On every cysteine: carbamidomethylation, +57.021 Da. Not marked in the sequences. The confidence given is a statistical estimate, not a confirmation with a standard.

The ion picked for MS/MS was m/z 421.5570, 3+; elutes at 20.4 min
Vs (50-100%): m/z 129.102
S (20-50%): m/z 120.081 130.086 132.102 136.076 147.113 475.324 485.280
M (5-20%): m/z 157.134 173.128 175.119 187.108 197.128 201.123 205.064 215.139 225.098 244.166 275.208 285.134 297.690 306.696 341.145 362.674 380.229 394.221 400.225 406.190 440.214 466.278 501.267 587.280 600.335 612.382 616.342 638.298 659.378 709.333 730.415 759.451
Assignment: M(ox)GAEVFHSLKK, probability 99%
Mods: oxidation on M1 | Precursor error: +0.2 ppm | Share of listed intensity explained: 63% | Bonds covered: 6 of 10 | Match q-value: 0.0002
Fragment assignments: [(147.11, "y1"), (275.21, "y2"), (475.32, "y4"), (612.38, "y5"), (306.70, "y5 2+"), (759.45, "y6"), (380.23, "y6 2+"), (205.06, "b2"), (129.10, "y1-H2O"), (130.09, "y1-NH3"), (297.69, "y5-H2O 2+"), (485.28, "y8-H2O 2+"), (341.15, "b4-CH4SO"), (440.21, "b5-CH4SO"), (587.28, "b6-CH4SO"), (400.23, "prec-CH4SO 3+"), (466.28, "internal HSLK"), (120.08, "imm F")]

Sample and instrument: Label-free metaproteomics of stool microbes from healthy volunteers and ulcerative colitis patients, run in parallel with 16S rRNA sequencing, to find proteins differing between the groups. A subset of samples was also enriched with a biotinylated fluorophosphonate probe to profile active serine hydrolases. Experimental condition: organism: human gut microbiota; material: fecal microbes (stool). Proteolysis was carried out with trypsin. Setup: Orbitrap Fusion, HCD.